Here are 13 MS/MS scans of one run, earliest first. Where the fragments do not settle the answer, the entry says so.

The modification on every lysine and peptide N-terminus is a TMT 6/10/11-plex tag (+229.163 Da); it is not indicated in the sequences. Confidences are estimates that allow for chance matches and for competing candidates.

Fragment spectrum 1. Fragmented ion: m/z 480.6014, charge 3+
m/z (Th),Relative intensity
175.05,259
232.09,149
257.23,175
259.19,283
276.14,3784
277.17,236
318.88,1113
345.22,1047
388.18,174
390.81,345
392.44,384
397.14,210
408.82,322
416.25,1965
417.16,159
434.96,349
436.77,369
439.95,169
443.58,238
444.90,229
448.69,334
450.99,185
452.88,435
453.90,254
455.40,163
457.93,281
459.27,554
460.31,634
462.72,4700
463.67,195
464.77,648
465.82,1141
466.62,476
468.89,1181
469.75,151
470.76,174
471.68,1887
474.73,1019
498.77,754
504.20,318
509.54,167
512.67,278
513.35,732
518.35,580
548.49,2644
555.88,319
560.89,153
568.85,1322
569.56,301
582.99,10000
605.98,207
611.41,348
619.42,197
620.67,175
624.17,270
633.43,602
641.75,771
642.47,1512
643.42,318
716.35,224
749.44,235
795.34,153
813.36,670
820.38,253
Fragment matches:
* 582.99 = b(9)^2+
* 276.14 = y(2)
* 548.49 = y(10)^2+
* 416.25 = b(2)
* 345.22 = b(1)
* 474.73 = prec-18^3+
* 513.35 = b(3)
* 633.43 = b(10)^2+
* 518.35 = b(8)^2+
* 459.27 = y(4)-17
* 259.19 = y(2)-17
* 175.05 = y(1)
* 417.16 = b(2) isotope
Candidate sequences:
1) DAPPPTRAETR [0.80]

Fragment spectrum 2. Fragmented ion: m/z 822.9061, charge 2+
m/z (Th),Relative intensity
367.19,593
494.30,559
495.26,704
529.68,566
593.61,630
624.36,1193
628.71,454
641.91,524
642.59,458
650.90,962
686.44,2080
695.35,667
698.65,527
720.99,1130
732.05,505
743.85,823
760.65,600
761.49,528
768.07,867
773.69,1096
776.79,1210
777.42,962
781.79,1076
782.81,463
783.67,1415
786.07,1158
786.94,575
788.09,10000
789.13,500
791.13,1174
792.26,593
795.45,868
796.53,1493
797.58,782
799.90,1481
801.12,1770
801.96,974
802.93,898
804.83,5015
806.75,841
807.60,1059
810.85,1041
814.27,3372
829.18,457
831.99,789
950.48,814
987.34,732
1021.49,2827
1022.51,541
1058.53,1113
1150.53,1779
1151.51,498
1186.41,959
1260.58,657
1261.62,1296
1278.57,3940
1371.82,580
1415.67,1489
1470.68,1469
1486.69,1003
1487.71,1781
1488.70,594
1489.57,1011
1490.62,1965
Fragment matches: none made
Candidate sequences: not identified

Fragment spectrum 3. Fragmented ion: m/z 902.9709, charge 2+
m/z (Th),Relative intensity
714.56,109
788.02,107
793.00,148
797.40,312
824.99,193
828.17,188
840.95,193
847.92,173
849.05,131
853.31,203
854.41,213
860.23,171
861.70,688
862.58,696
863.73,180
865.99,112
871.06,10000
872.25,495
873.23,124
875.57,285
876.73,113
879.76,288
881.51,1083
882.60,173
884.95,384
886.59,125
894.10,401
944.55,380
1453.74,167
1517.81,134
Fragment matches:
* 861.70 = b(5)
* 894.10 = prec-18^2+
* 944.55 = y(7)
* 1517.81 = b(10)
Candidate sequences:
1) M[+15.9949]QQLDRENQELR [0.90]
Molecular formula: C70[13C]4H126N23[15N]O26S; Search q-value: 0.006; From protein: FYVE and coiled-coil domain-containing protein 1 (FYCO1, Q9BQS8)

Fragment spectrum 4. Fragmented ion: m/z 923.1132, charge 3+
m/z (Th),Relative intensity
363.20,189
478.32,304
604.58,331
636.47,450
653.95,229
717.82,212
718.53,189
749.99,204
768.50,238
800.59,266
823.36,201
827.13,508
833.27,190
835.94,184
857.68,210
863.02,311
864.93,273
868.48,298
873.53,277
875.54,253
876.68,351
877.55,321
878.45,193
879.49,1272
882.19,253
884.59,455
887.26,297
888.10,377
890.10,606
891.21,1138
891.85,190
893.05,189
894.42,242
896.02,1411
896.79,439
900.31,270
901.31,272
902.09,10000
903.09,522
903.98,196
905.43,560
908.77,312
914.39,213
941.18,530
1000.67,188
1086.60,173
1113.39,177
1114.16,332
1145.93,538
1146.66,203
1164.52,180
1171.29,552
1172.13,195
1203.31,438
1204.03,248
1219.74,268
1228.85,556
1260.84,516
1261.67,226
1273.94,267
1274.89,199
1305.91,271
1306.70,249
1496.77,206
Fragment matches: none made
Candidate sequences: unassigned

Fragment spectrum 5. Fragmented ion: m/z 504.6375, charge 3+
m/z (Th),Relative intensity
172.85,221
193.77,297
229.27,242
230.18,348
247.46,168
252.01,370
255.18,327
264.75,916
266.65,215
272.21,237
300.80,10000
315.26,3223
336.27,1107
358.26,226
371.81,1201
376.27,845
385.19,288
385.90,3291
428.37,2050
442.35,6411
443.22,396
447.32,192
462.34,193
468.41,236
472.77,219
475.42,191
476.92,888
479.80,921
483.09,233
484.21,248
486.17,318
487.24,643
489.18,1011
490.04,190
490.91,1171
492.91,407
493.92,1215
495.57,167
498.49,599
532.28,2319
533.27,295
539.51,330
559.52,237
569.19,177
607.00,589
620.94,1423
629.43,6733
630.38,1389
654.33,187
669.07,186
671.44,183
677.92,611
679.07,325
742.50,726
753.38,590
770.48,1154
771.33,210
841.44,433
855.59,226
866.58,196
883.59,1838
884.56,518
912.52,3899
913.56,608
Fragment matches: none made
Candidate sequences: not identified

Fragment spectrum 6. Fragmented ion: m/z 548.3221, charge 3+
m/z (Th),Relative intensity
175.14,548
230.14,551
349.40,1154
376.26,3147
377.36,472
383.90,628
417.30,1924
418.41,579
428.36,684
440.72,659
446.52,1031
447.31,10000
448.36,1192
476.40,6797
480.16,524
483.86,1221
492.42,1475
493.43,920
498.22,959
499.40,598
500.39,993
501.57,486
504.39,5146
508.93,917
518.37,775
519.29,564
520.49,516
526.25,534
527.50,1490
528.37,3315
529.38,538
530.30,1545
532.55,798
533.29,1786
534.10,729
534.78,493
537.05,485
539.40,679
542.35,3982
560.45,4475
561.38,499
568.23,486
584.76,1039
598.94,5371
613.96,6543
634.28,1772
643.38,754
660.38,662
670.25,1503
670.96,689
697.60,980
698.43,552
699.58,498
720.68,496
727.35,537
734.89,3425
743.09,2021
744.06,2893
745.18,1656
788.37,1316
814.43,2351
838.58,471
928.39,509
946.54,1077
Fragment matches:
* 613.96 = b(9)^2+
* 542.35 = prec-18^3+
* 734.89 = b(11)^2+
* 417.30 = y(3)
* 670.25 = b(10)^2+
* 492.42 = b(7)^2+
* 788.37 = y(6)
* 643.38 = y(5)-17
* 428.36 = b(6)^2+
* 660.38 = y(5)
* 418.41 = y(3) isotope
* 175.14 = y(1)
Candidate sequences:
1) RLLGSVQQDLER [0.75]

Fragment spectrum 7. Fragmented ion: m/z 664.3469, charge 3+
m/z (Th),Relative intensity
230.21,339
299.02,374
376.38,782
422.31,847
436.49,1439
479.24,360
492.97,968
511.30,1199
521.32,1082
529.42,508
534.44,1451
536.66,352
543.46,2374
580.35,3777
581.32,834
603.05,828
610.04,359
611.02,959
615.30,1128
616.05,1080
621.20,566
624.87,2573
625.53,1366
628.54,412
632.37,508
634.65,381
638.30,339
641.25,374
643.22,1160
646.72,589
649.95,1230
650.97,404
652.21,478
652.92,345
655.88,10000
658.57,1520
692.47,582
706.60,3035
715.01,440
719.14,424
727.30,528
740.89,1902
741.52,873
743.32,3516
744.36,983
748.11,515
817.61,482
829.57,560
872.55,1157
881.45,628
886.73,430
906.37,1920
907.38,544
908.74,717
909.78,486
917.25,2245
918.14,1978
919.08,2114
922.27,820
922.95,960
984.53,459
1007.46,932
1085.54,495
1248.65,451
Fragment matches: none made
Candidate sequences: no confident match

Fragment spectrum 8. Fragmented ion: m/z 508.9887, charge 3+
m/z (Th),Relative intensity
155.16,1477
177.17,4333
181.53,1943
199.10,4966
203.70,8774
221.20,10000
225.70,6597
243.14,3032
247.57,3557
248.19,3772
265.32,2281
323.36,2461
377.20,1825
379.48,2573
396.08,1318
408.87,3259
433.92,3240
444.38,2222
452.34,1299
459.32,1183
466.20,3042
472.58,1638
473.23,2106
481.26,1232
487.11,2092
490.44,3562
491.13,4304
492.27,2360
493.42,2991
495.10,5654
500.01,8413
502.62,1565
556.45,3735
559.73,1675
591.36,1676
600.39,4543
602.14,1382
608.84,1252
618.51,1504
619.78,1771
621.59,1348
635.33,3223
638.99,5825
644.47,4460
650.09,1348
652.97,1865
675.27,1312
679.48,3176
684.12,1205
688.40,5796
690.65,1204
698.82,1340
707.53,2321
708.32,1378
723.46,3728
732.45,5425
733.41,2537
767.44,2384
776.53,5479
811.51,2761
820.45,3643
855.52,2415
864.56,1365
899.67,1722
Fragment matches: none made
Candidate sequences: no reliable match

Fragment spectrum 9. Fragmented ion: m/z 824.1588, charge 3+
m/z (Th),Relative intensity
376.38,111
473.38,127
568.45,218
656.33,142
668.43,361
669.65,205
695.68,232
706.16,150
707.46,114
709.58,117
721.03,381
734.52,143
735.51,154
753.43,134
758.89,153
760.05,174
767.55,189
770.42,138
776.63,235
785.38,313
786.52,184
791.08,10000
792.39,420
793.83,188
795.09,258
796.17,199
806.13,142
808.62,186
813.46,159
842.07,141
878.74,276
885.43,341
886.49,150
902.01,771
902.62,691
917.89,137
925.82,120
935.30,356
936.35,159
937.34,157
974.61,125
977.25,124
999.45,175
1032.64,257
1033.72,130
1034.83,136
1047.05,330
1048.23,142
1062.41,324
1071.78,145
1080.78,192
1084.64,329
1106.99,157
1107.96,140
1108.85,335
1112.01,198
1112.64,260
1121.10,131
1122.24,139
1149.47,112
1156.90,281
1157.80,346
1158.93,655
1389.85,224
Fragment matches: none made
Candidate sequences: unknown

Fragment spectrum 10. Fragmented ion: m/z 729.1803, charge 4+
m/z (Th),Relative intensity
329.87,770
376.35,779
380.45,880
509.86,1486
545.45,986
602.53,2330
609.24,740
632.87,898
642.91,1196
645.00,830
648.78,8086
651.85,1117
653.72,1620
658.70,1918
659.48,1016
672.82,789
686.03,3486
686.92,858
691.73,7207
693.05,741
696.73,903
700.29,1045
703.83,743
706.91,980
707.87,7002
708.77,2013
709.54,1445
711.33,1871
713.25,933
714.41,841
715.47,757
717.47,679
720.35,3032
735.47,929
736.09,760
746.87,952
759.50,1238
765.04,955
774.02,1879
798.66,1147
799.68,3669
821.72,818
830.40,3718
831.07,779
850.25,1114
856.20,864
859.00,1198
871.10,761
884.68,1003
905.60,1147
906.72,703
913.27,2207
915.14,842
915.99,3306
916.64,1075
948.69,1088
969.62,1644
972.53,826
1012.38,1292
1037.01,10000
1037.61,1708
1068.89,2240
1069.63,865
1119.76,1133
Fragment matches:
* 799.68 = y(11)^2+
* 686.03 = y(9)^2+
* 948.69 = y(14)^2+
* 735.47 = y(10)^2+
* 856.20 = y(12)^2+
* 376.35 = y(1)
* 329.87 = b(3)^2+
Candidate sequences:
1) ELWMDNNALQVLPGSIGKLK [0.55]

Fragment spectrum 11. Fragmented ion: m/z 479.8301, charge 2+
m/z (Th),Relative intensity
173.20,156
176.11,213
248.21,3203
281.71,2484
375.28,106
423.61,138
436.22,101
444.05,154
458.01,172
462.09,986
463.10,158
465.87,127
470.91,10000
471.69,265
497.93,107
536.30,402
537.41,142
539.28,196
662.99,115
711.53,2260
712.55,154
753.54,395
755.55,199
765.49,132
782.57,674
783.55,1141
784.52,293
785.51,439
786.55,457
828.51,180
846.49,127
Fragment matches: none made
Candidate sequences: no reliable match

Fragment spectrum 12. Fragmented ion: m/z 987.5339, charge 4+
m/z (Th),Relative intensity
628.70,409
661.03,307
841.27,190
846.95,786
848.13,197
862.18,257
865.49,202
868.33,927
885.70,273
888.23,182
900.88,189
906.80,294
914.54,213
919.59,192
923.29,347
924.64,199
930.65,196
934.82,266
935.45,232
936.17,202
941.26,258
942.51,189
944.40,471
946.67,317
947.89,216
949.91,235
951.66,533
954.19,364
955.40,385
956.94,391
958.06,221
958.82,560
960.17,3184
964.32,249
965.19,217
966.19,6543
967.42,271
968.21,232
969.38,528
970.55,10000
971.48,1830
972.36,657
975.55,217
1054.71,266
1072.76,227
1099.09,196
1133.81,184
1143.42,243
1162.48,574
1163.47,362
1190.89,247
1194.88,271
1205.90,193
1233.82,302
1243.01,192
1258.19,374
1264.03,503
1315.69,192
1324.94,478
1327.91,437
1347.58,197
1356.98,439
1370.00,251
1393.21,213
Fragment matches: none made
Candidate sequences: unassigned

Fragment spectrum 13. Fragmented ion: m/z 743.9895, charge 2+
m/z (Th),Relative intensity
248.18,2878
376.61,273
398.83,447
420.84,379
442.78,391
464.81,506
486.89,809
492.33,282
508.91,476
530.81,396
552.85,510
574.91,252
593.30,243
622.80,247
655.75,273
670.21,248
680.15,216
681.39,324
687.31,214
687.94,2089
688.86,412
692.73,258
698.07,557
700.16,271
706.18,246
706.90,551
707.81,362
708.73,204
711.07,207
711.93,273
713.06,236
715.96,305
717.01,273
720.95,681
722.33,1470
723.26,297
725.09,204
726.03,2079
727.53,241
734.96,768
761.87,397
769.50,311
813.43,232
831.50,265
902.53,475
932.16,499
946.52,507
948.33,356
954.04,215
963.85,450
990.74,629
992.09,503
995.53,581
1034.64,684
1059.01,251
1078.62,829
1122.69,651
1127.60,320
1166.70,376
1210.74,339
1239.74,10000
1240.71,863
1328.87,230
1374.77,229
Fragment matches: none made
Candidate sequences: no peptide assigned

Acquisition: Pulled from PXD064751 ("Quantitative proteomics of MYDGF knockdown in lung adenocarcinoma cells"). The sample was sourced from Homo sapiens. The study examines which biological processes MYDGF regulates in lung cells, following its identification as a candidate regulator in EGFR wild-type lung adenocarcinoma. Cells from a normal lung fibroblast line, an EGFR wild-type and an EGFR-mutant adenocarcinoma line were treated with control or MYDGF siRNA and compared by TMT 6-plex proteomics. All six runs are strong cation exchange fractions of one pooled TMT mix. The proteins were cleaved with trypsin. Instrument and fragmentation method: Orbitrap Fusion Lumos, CID. Fragment masses are of low resolution, good to about 0.5 m/z.